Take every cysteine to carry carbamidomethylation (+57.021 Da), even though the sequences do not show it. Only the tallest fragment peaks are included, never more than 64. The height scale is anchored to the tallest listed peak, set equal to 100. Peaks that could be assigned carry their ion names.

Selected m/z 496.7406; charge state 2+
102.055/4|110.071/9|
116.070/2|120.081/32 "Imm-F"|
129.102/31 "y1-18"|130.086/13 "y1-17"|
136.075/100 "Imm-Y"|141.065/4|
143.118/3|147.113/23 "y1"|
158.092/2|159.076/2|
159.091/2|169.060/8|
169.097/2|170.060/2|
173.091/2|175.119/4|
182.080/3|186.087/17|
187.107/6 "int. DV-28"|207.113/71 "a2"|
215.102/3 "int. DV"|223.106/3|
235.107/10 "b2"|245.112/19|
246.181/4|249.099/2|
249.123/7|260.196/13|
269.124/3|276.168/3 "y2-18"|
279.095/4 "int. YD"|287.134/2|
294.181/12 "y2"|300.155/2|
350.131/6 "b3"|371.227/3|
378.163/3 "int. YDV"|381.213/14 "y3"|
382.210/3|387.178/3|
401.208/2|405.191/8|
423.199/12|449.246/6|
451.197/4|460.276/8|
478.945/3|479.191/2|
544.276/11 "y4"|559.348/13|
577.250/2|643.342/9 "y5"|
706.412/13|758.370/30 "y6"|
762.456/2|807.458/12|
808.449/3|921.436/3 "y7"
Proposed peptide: AYDVYSFK
Estimated probability: 0.99
Formula: C48H65N9O14
Calculated monoisotopic mass: 991.4651 Da
Mass error: +1.6 ppm
Backbone bonds with an ion: 7 of 7
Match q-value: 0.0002
Precursor neutral mass: 991.467 Da

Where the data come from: The digesting enzyme was trypsin. The mass spectrometer used was Q Exactive HF, with HCD as the fragmentation method.